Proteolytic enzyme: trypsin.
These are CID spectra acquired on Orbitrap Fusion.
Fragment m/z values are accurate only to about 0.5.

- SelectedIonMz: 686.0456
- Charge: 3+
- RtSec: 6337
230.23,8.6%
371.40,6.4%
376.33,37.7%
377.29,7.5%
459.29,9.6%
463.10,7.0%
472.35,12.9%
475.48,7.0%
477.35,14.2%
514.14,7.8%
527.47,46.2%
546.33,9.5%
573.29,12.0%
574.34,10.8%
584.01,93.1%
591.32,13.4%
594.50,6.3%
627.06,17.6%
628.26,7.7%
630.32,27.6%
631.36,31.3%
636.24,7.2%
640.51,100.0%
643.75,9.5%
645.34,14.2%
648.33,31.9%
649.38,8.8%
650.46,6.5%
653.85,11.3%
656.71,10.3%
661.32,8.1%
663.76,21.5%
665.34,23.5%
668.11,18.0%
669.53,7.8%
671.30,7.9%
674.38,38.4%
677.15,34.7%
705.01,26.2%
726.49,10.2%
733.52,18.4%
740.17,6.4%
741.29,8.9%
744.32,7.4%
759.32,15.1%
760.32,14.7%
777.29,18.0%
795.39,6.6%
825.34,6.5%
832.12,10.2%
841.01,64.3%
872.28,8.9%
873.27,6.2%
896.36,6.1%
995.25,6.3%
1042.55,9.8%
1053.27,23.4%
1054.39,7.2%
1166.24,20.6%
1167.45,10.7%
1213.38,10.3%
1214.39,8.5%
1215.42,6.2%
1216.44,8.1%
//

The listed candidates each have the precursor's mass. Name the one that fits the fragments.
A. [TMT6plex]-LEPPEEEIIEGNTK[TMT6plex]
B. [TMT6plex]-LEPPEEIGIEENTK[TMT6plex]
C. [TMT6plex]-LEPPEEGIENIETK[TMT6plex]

Answer A: [TMT6plex]-LEPPEEEIIEGNTK[TMT6plex]. The number of matched b and y ions is 11 for A, 7 for B and 6 for C.

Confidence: 0.99
Ion assignments: 376.33 = y1, 477.35 = y2, 591.32 = y3, 648.33 = y4, 777.29 = y5, 744.32 = y11²⁺, 472.35 = b2, 795.39 = b5, 527.47 = b7²⁺, 584.01 = b8²⁺, 640.51 = b9²⁺, 705.01 = b10²⁺, 733.52 = b11²⁺, 841.01 = b13²⁺, 459.29 = y2-H2O, 573.29 = y3-H2O, 630.32 = y4-H2O, 759.32 = y5-H2O, 832.12 = b13-H2O²⁺, 896.36 = a6, 377.29 = y1+i, 649.38 = y4+i